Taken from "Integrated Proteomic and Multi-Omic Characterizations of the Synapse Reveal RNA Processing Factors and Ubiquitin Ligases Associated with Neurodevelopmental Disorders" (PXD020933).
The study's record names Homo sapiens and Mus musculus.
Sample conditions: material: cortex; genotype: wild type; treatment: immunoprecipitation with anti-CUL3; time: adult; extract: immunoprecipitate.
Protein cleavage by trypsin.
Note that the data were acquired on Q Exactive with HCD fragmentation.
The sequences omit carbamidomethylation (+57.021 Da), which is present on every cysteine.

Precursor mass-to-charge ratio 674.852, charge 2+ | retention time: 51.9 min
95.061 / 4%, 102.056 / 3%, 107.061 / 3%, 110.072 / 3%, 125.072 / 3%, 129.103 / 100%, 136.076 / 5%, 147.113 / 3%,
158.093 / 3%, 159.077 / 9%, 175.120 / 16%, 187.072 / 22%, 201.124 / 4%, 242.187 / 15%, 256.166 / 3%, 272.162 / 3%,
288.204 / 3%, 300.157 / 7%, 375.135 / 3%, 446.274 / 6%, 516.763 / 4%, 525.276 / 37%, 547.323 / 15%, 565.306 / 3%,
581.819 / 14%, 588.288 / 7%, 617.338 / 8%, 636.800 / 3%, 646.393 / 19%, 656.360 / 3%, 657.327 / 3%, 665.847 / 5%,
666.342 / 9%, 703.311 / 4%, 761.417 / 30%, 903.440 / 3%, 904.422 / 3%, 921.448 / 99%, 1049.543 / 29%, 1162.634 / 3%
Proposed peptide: DALKCDVTSALR, 99%
Elemental formula: C55H97N17O20S; Backbone bonds with an ion: 10 of 11; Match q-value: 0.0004; Neutral mass: 1347.689 Da; Stretches of unproven order: S9-A10
Annotation: {"175.12": "y1", "288.20": "y2", "446.27": "y4", "547.32": "y5", "646.39": "y6", "761.42": "y7", "921.45": "y8", "1049.54": "y9", "525.28": "y9²⁺", "1162.63": "y10", "581.82": "y10²⁺", "617.34": "y11²⁺", "187.07": "b2", "300.16": "b3", "588.29": "b5", "703.31": "b6", "158.09": "y1-NH3", "904.42": "y8-NH3", "516.76": "y9-NH3²⁺", "159.08": "a2", "272.16": "a3", "665.85": "precursor-H2O²⁺", "666.34": "precursor-NH3²⁺", "201.12": "VT internal", "242.19": "LK internal", "375.14": "CDV internal"}